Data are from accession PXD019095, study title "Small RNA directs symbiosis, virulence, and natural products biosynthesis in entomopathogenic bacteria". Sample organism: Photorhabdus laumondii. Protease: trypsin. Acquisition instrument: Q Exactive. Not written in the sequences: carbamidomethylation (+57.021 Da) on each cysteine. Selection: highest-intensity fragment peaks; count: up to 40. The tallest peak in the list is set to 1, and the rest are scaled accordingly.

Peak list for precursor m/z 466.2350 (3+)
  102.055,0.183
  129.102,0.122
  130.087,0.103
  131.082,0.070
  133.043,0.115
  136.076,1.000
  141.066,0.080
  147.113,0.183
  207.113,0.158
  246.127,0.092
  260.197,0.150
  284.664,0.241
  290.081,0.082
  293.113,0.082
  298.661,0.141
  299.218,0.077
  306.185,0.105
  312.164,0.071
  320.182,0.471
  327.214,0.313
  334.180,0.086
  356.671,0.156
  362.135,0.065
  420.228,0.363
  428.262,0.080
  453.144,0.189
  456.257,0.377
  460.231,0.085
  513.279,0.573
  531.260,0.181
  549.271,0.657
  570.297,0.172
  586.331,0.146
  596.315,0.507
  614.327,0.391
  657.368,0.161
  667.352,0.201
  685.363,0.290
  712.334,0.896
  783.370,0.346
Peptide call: RAVEGTAYECLK 0.99
Theoretical neutral mass: 1395.6816 Da | Intensity explained: 84% | Source protein: Large ribosomal subunit protein uL10 (rplJ, Q7N9A6) | Position in protein: 62-73 | Measured neutral mass: 1395.683 Da | Residues the ladder does not order: R1-V3
What each peak is:
  102.055,0.183 <Imm-E>
  129.102,0.122 <y1-H2O>
  130.087,0.103 <y1-NH3>
  131.082,0.070 <?>
  133.043,0.115 <Imm-C(cam)>
  136.076,1.000 <Imm-Y>
  141.066,0.080 <?>
  147.113,0.183 <y1>
  207.113,0.158 <?>
  246.127,0.092 <?>
  260.197,0.150 <y2>
  284.664,0.241 <?>
  290.081,0.082 <int. EC>
  293.113,0.082 <int. YE>
  298.661,0.141 <b6-H2O++>
  299.218,0.077 <a3>
  306.185,0.105 <?>
  312.164,0.071 <?>
  320.182,0.471 <?>
  327.214,0.313 <b3>
  334.180,0.086 <b7-H2O++>
  356.671,0.156 <y5++>
  362.135,0.065 <?>
  420.228,0.363 <y3>
  428.262,0.080 <a4>
  453.144,0.189 <int. YEC>
  456.257,0.377 <b4>
  460.231,0.085 <prec-H2O+++>
  513.279,0.573 <b5>
  531.260,0.181 <y4-H2O>
  549.271,0.657 <y4>
  570.297,0.172 <?>
  586.331,0.146 <a6>
  596.315,0.507 <b6-H2O>
  614.327,0.391 <b6>
  657.368,0.161 <a7>
  667.352,0.201 <b7-H2O>
  685.363,0.290 <b7>
  712.334,0.896 <y5>
  783.370,0.346 <y6>